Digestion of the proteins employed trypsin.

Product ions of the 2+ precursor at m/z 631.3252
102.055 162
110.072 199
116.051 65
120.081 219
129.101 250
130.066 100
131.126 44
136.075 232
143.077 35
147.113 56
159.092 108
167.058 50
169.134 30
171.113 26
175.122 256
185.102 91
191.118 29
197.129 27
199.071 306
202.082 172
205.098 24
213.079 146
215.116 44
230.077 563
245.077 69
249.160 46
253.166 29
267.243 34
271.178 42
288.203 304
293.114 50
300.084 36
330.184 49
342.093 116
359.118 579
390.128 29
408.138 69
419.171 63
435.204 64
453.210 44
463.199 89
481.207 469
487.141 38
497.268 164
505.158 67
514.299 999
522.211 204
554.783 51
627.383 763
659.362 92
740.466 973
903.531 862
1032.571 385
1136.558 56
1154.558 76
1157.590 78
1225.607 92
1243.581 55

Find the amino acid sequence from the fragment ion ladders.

The uncharged mass of the precursor at m/z 631.3252 (2+) is 1260.636 Da.

y ladder, starting at 19.018 for water plus a proton, read from the C-terminus:
y1 175.122: +156.104 = R
y2 288.203: +113.081 = L/I
y4 514.299: +226.096 = a gap, perhaps E + P
y5 627.383: +113.084 = L/I
y6 740.466: +113.083 = L/I
y7 903.531: +163.065 = Y
y8 1032.571: +129.040 = E
What remains between the final y ion and the whole peptide (MH+)? 229.07 = a gap, perhaps D + N

b series read N-terminus first; origin at a proton (1.007):
b2 230.077: +229.070 = a gap, perhaps D + N
b3 359.118: +129.041 = E

From these steps alone: [229.070 Da]EYLL[226.096 Da]LR. L is written for L/I.

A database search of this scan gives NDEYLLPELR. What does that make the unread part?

Gap 229.070 -> ND (229.070)
Gap 226.096 -> PE (226.095)
The whole peptide comes to 1260.635 Da, against 1260.636 measured.

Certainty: confident, 99%
Interpreted peaks: {"102.055": "E immonium", "136.075": "Y immonium", "175.122": "y1", "202.082": "a2", "230.077": "b2", "245.077": "internal DE", "271.178": "y2-NH3", "288.203": "y2", "293.114": "internal EY", "342.093": "b3-NH3", "359.118": "b3", "390.128": "internal DEY-H2O", "408.138": "internal DEY", "497.268": "y4-NH3", "505.158": "b4-NH3", "514.299": "y4", "627.383": "y5", "740.466": "y6", "903.531": "y7", "1032.571": "y8"}